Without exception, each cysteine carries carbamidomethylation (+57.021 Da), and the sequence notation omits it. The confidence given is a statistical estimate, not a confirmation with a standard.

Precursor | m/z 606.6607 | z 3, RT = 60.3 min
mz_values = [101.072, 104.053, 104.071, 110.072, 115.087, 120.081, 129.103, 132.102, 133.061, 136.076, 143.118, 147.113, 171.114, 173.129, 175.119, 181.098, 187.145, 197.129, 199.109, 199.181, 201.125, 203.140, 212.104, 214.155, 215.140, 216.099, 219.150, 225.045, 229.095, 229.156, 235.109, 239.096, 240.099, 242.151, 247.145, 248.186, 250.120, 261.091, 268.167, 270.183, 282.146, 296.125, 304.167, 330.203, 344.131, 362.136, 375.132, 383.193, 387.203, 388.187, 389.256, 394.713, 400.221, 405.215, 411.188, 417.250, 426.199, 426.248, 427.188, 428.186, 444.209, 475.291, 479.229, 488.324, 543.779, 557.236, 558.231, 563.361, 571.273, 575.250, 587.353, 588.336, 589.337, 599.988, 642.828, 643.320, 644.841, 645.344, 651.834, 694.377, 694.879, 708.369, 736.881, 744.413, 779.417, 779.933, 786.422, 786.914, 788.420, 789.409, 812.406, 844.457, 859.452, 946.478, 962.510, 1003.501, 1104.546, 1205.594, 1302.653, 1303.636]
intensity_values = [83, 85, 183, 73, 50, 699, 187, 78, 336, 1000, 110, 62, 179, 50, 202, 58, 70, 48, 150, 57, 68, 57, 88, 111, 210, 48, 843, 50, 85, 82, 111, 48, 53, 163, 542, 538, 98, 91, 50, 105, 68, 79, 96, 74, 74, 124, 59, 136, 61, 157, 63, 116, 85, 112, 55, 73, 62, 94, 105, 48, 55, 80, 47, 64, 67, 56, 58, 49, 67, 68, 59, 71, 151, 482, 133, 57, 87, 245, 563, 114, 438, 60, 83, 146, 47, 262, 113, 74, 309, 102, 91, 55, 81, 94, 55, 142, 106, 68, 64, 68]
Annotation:
147.11,y1
475.29,y4
788.42,y7
394.71,y7^2
859.45,y8
946.48,y9
1003.50,y10
1104.55,y11
1205.59,y12
1302.65,y13
651.83,y13^2
708.37,y14^2
736.88,y15^2
786.42,y16^2
247.15,b2
129.10,y1-H2O
201.13,y2-NH3
543.78,y11-H2O^2
642.83,y13-H2O^2
643.32,y13-NH3^2
219.15,a2
216.10,internal GSA
268.17,internal GLP
270.18,internal VGL
304.17,internal FVG
417.25,internal FVGL
444.21,internal DEKA
571.27,internal PTDEK
120.08,immonium F
Putative IDs:
- VFVGLPTTGSAPTDEKAK - very high
Molecular formula: C81H132N20O27
Calculated mass: 1816.9571 Da
Error: +1.8 ppm
Matched intensity: 36%
Bonds covered: 12 of 17
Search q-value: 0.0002
From protein: Uncharacterized protein (AXG93_4831s1300, A0A176W8F7)
Position in protein: 368-385
Taxon: Marchantia polymorpha
Measured neutral mass: 1816.960 Da

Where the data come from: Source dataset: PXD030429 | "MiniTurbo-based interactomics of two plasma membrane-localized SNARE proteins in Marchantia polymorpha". The specimen is from Marchantia polymorpha. The digesting enzyme was trypsin. The mass spectrometer used was Q Exactive, with HCD as the fragmentation method.